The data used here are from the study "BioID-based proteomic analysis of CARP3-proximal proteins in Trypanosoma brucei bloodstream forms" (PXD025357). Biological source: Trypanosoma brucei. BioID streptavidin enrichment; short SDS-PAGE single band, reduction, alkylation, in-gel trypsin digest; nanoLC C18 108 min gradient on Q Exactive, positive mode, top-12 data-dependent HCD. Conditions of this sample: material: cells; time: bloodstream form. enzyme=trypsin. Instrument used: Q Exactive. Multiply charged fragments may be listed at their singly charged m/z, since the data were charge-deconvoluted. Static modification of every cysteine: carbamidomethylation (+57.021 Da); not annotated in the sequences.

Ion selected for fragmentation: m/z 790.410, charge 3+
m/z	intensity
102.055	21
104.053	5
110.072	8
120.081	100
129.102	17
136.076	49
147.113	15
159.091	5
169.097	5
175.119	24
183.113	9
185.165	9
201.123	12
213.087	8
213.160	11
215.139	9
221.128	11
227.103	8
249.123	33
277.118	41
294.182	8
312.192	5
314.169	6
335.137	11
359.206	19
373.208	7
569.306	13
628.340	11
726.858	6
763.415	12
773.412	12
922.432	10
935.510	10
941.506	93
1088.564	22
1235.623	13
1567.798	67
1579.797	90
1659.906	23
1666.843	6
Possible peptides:
  FEVNGYPTILFFPAGSQKPEK | 0.90
Intensity explained: 69%
Cleavages seen: 7 of 20
Protein's organism: Trypanosoma brucei
Measured neutral mass: 2368.208 Da
Fragment ions: {"imm E": 102.055, "imm F": 120.081, "y1-H2O": 129.102, "imm Y": 136.076, "y1": 147.113, "PA internal": 169.097, "TI internal": 215.139, "PE internal": 227.103, "a2": 249.123, "b2": 277.118, "PTI-H2O internal": 294.182, "PTI internal": 312.192, "NGY internal": 335.137, "y3": 373.208, "PAGSQK internal": 569.306, "y7": 773.412, "y9": 941.506, "y10": 1088.564, "b14-NH3": 1579.797, "y15": 1659.906}